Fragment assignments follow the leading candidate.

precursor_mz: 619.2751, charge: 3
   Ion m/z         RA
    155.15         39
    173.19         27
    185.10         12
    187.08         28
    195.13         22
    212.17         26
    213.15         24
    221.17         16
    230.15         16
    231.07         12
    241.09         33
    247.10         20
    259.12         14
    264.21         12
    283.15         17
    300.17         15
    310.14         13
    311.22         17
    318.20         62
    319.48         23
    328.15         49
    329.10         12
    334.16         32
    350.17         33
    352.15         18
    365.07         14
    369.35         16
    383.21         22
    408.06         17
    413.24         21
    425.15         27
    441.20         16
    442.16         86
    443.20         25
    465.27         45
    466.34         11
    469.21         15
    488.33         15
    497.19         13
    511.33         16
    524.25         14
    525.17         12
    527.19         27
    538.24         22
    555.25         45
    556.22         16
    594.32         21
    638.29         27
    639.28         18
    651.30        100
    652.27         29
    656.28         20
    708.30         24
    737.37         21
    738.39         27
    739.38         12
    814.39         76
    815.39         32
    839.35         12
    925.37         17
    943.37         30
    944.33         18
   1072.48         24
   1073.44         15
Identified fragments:
155.15 y1
195.13 b2-NH3
212.17 b2
300.17 y2-H2O
310.14 b3-NH3
318.20 y2
425.15 b4-NH3
442.16 b4
443.20 b4 M+1
465.27 y3
466.34 y3 M+1
538.24 b5-NH3
555.25 b5
556.22 b5 M+1
594.32 y4
638.29 b6-H2O
651.30 y5
652.27 y5 M+1
656.28 b6
708.30 y11²⁺
814.39 y6
815.39 y6 M+1
943.37 y7
944.33 y7 M+1
1072.48 y8
1073.44 y8 M+1
Likeliest peptide: NPDDITQEEYGEFYK(+8.01)
Match probability: 99%
PTMs: a heavy SILAC label on K15
Theoretical neutral mass: 1854.8039 Da
Mass error: -0.3 ppm
Bonds covered: 12 of 14
Source protein: Heat shock protein HSP 90-beta (HSP90AB1, P08238)
Protein positions: 292-306
Measured neutral mass: 1854.803 Da
Residues the ladder does not order: N1-P2

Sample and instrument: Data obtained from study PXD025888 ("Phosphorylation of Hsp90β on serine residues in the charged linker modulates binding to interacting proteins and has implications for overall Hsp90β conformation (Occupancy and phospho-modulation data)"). Derived from Homo sapiens. Mass spectrometer: Orbitrap Fusion. Low-resolution MS/MS; allow 0.5 m/z on fragment masses.